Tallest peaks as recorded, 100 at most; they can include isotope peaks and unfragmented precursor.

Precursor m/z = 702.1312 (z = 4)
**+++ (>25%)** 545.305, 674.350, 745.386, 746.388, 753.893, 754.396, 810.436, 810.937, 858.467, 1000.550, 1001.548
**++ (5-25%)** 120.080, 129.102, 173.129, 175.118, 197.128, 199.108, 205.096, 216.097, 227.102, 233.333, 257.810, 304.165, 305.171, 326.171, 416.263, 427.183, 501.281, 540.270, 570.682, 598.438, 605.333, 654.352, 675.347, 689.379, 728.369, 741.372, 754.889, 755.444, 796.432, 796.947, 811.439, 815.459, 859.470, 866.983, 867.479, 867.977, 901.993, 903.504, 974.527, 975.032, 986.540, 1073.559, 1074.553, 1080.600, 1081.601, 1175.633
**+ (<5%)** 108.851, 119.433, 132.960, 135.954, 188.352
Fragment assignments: b_2++ 129.102 | y_1+ 175.118 | int VP 197.128 | int PE-CO 199.108 | int SQ 216.097 | int PE 227.102 | int PEV 326.171 | y_3+ 416.263 | int PEAE 427.183 | int PEAEL 540.270 | y_4+ 545.305 | y_5+ 674.350 | y_5+ isotope 675.347 | b_12++ 689.379 | y_6-NH3+ 728.369 | y_6+ 745.386 | y_6+ isotope 746.388 | b_13++ 753.893 | b_13++ isotope 754.396 | b_6+ 755.444 | b_14++ 810.436 | b_14++ isotope 810.937 | b_14++ 2nd isotope 811.439 | y_7+ 858.467 | y_7+ isotope 859.470 | b_15++ 866.983 | b_15++ isotope 867.479 | b_15++ 2nd isotope 867.977 | b_16-NH3++ 901.993 | b_17++ 974.527 | b_17++ isotope 975.032 | y_8+ 986.540 | y_9+ 1073.559 | y_9+ isotope 1074.553 | b_9+ 1080.600 | b_9+ isotope 1081.601
Possible identities:
1. KKQQELPEVPEAELLSQLAEEQLR 0.99
Mods: none | Chemical formula: C122H205N33O42 | Share of listed intensity explained: 73% | Bond coverage: 14 of 23 | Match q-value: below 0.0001 | Protein: Rhoptry kinase family protein ROP11 (Incomplete catalytic triad) (ROP11, S8G6C2) | Protein's organism: Toxoplasma gondii | Observed mass: 2804.496 Da | Order not fixed by the main ion series: Q3-L6, P7-V9, P10-A12, Q22-L23

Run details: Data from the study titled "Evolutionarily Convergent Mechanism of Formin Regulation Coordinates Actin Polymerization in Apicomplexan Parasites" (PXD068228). The sample was obtained from Toxoplasma gondii ME49. Recorded for this sample: strain: ME49; extract: in-gel tryptic digest. The protein sample was treated with trypsin for digestion. The mass spectrometer used for acquisition was Orbitrap Eclipse.